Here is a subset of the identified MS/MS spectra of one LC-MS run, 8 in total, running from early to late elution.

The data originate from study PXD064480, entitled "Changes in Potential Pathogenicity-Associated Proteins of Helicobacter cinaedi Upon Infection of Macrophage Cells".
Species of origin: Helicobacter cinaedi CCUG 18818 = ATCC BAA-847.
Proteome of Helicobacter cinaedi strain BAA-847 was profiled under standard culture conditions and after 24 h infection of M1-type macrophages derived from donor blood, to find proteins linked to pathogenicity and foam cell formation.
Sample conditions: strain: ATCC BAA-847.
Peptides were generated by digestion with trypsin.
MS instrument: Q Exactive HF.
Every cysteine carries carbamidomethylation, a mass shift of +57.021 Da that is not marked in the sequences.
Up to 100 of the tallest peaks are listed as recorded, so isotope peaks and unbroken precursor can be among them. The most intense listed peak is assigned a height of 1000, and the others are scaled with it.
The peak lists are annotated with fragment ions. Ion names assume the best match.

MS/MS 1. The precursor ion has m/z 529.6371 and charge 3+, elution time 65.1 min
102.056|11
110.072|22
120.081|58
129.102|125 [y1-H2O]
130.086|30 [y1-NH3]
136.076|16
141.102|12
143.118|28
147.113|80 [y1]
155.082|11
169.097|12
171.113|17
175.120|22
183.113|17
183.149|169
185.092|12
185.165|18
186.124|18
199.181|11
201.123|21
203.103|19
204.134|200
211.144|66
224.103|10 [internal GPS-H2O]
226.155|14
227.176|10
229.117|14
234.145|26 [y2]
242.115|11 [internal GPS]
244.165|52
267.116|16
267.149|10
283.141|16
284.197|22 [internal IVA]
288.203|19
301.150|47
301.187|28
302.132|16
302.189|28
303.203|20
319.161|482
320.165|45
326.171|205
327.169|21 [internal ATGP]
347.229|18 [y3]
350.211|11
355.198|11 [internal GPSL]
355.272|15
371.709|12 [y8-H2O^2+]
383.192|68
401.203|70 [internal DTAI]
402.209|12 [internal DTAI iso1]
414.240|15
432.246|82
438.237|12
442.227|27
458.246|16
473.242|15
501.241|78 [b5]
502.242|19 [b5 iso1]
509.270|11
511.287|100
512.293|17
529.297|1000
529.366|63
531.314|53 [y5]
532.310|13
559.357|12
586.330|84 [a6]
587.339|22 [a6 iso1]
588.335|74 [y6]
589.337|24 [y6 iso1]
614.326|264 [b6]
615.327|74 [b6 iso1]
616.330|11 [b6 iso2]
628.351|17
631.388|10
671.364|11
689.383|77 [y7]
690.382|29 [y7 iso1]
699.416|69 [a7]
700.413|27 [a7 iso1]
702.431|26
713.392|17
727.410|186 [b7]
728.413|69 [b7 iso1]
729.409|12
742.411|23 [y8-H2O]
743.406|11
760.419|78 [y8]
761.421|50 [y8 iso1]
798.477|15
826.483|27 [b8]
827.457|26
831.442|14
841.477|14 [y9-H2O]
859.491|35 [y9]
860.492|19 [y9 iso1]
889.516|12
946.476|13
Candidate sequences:
1. GRDTAIIVATGPSLSK with an M+1 precursor - 99%
Modifications: none
Elemental formula: C68H120N20O23
Explained intensity: 35%

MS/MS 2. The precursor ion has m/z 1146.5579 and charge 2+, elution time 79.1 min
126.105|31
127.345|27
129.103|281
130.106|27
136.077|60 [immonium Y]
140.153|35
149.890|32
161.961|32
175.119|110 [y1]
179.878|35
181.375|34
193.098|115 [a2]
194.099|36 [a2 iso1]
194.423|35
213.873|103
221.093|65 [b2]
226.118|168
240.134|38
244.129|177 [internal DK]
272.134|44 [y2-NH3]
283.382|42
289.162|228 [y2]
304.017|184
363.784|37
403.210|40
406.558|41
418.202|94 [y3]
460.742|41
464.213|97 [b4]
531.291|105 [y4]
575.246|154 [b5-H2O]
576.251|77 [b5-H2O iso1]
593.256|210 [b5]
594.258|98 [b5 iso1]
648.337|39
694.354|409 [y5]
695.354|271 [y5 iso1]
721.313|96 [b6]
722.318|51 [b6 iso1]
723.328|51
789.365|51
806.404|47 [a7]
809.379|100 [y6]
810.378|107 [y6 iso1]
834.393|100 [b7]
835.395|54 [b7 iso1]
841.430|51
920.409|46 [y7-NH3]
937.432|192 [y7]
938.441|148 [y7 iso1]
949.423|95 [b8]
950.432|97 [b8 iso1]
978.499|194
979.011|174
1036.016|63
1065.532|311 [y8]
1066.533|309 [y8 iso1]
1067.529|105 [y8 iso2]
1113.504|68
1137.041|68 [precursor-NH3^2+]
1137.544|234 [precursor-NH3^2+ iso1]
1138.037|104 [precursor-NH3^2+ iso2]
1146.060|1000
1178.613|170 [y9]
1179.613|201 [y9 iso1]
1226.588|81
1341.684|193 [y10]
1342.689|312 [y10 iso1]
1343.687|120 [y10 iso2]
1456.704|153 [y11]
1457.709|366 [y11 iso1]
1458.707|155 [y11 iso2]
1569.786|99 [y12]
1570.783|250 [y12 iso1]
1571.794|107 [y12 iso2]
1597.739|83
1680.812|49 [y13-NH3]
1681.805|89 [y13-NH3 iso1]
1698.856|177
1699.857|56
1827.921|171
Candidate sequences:
1. GYDKEQLDYIKQDYLENR with an M+2 precursor - 99%
Modifications: none
Elemental formula: C101H152N26O35
Explained intensity: 66%

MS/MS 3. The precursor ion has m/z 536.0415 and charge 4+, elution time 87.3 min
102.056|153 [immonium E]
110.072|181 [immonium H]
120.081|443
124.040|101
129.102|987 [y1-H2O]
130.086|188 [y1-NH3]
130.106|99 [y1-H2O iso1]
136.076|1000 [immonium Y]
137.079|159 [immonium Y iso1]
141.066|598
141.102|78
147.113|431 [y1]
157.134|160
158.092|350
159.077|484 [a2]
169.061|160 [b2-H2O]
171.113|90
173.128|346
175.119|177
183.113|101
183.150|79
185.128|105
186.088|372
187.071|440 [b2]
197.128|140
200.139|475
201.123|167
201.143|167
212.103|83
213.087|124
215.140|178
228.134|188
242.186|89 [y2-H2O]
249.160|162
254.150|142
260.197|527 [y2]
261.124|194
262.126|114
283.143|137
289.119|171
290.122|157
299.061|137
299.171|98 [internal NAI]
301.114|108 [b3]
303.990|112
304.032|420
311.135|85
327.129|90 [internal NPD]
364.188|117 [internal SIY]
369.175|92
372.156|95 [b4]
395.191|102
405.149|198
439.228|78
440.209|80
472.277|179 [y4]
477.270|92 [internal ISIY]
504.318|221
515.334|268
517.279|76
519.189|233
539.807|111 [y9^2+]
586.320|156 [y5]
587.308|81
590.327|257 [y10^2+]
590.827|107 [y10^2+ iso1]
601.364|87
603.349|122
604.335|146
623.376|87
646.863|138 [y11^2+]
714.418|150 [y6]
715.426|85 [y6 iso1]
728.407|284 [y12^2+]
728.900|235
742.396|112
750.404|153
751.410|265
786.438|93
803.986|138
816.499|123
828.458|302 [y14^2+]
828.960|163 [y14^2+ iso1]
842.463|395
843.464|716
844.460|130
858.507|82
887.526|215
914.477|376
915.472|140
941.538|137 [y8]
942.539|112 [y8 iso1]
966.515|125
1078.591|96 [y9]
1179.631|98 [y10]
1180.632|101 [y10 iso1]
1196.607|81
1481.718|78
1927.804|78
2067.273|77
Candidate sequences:
1. GENAISIYLTHNIKNPDIK with an M+1 precursor - 99%
Modifications: none
Elemental formula: C95H154N26O30
Explained intensity: 40%

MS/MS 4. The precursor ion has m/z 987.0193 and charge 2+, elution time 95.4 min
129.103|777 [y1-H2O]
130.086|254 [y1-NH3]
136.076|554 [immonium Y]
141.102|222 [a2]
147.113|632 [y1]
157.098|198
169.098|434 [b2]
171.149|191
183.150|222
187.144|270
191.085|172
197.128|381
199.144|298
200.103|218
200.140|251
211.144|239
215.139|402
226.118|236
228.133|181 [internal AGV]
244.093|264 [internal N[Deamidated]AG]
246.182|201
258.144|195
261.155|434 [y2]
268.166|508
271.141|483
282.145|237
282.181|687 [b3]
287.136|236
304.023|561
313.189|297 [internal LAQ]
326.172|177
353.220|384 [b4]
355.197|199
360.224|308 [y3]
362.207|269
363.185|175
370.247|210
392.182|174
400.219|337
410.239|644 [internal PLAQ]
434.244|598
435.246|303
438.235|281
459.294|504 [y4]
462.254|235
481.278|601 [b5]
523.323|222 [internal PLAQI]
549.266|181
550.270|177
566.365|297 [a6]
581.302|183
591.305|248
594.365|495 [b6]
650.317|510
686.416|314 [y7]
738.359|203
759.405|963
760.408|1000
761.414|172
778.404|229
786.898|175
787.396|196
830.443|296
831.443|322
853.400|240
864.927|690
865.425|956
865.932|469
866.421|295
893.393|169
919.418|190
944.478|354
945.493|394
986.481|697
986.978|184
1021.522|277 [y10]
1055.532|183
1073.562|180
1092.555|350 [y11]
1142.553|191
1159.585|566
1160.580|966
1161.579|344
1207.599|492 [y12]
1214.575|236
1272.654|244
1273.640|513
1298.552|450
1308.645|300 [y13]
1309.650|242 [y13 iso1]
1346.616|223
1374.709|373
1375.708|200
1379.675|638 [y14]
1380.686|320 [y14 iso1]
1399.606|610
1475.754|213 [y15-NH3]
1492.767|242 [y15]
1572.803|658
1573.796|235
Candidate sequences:
1. APLAQIATN[Deamidated]AGYDAGVVVNK - 99%
Modifications: deamidation on N9
Elemental formula: C87H141N23O29
Explained intensity: 32%

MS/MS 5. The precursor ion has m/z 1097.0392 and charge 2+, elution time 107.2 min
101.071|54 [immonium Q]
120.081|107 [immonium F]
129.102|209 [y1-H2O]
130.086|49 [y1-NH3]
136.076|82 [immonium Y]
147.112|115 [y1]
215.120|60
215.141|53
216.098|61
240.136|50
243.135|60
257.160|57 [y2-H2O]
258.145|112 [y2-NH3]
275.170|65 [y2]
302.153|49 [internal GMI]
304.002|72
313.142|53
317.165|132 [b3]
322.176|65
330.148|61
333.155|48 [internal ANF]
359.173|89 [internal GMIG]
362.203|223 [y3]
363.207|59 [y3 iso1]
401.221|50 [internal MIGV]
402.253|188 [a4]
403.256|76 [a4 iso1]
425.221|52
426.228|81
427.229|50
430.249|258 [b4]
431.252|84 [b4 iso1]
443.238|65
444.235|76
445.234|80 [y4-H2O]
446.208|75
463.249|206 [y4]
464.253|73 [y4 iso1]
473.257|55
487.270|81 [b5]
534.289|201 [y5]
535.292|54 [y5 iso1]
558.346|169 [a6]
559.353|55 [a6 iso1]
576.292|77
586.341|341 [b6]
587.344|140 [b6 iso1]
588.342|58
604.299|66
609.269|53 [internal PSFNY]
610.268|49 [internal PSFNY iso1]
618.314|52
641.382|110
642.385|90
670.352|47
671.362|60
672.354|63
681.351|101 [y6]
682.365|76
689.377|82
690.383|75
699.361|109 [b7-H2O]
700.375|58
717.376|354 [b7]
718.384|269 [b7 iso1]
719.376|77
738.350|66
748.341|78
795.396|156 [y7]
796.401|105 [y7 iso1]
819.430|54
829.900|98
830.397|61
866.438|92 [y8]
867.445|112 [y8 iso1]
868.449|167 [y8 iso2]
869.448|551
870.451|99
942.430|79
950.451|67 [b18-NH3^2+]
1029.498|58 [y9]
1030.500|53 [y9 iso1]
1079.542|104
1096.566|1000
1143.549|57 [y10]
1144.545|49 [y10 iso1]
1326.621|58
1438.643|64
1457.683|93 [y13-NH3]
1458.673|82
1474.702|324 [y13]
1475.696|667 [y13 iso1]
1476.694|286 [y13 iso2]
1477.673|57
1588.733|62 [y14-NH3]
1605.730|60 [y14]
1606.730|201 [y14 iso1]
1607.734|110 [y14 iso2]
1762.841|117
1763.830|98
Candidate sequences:
1. KGMIGVMPSFNYANFATSQK with an M+2 precursor - 95%
Modifications: none
Elemental formula: C98H151N25O28S2
Explained intensity: 61%

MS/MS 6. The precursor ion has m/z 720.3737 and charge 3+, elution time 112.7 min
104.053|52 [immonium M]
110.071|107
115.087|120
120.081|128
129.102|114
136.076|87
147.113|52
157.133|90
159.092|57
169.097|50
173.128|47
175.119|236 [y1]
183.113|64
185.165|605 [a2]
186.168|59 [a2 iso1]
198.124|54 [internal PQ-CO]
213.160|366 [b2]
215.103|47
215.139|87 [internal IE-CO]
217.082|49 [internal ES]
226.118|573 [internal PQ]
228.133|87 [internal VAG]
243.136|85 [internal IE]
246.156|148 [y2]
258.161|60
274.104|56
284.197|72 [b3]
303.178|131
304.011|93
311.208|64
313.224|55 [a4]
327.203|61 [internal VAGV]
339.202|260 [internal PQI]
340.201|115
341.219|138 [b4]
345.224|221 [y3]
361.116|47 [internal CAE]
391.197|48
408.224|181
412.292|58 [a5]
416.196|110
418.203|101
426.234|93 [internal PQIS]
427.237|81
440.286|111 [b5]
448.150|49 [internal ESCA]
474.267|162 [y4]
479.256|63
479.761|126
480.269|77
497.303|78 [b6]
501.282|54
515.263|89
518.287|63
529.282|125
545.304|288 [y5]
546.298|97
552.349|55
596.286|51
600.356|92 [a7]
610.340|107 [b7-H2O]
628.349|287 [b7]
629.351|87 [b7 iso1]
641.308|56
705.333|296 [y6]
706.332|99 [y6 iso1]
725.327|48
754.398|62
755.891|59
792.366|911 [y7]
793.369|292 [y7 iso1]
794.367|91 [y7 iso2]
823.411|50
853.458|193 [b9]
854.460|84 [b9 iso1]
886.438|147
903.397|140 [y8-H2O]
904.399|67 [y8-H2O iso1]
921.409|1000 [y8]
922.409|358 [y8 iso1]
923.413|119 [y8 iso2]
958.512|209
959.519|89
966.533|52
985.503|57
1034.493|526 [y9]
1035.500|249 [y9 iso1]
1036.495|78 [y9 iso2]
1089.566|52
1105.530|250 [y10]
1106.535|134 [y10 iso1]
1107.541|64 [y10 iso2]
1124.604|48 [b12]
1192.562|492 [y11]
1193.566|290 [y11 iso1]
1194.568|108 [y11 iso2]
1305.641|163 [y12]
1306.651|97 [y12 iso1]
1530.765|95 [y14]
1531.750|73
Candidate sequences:
1. IVAGVGMPQISAIESCAEVAR with an M+1 precursor - 99%
Modifications: only the fixed ones
Elemental formula: C91H156N26O30S2
Explained intensity: 74%

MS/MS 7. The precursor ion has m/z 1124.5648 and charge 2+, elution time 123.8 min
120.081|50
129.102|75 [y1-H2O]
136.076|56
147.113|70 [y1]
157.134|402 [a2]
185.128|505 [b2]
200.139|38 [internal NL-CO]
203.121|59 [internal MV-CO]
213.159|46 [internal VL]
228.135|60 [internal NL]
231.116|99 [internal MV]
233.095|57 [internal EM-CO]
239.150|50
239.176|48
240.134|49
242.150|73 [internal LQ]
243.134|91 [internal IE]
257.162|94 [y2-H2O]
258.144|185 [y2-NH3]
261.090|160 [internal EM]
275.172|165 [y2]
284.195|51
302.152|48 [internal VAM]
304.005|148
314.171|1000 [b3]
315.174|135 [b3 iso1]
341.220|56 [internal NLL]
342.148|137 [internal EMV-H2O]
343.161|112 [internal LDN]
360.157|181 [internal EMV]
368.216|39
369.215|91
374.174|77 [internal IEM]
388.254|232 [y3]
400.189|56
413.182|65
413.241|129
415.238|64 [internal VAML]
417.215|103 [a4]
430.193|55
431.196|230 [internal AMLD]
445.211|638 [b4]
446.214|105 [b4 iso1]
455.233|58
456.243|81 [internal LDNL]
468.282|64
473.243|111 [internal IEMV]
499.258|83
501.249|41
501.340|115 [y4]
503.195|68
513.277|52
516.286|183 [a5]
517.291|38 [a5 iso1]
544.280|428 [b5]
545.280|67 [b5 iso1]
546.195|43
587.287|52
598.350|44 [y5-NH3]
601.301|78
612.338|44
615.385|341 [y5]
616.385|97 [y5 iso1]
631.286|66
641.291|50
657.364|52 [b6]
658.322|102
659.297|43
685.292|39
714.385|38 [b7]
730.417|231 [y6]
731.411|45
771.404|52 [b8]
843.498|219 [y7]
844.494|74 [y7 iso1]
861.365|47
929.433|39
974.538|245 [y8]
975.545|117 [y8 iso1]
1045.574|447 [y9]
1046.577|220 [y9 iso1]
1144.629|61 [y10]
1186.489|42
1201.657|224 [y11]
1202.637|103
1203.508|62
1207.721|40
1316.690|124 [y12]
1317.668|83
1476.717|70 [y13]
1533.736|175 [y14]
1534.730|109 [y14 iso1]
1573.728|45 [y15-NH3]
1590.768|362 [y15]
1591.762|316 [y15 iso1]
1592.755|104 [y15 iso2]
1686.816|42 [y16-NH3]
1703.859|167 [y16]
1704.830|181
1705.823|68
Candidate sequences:
1. AIEMVLGGCDGVAMLDNLLQK with an M+1 precursor - 99%
Modifications: only the fixed ones
Elemental formula: C95H163N25O31S3
Explained intensity: 81%

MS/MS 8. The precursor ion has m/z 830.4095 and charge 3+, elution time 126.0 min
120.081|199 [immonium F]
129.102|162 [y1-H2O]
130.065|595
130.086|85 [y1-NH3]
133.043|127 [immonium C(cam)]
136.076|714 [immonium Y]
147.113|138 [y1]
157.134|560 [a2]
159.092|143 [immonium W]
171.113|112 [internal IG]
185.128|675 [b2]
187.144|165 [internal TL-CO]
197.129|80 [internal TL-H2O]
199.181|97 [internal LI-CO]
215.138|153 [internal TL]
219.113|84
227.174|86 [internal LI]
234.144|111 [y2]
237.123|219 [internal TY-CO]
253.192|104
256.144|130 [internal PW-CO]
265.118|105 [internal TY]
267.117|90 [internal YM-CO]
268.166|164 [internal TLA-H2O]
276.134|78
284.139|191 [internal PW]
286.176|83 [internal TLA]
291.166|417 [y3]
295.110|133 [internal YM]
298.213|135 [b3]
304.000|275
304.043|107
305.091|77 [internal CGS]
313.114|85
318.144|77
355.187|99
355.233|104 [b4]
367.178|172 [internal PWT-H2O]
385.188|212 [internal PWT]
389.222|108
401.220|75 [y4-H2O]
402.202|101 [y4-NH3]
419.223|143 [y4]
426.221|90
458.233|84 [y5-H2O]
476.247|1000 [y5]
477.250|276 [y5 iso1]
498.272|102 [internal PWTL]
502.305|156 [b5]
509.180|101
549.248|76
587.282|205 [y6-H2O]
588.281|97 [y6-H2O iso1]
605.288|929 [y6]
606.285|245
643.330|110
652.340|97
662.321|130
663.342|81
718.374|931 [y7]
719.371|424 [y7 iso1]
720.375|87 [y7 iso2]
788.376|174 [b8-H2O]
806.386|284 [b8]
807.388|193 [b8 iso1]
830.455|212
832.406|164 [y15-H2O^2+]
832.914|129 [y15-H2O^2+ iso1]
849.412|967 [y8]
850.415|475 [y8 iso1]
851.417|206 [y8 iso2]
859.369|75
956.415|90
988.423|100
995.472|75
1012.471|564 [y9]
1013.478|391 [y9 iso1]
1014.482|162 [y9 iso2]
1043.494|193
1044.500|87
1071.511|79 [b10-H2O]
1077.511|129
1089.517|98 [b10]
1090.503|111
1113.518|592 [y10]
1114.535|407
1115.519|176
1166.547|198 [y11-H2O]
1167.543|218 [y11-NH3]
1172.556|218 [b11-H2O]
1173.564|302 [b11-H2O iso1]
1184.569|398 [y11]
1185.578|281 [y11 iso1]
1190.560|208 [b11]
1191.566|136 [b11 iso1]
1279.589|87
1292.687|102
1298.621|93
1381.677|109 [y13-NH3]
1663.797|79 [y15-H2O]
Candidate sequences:
1. ALIGFCGSPWTLATYMIEGQGSK with an M+2 precursor - 99%
Modifications: only the fixed ones
Elemental formula: C112H171N27O33S2
Explained intensity: 79%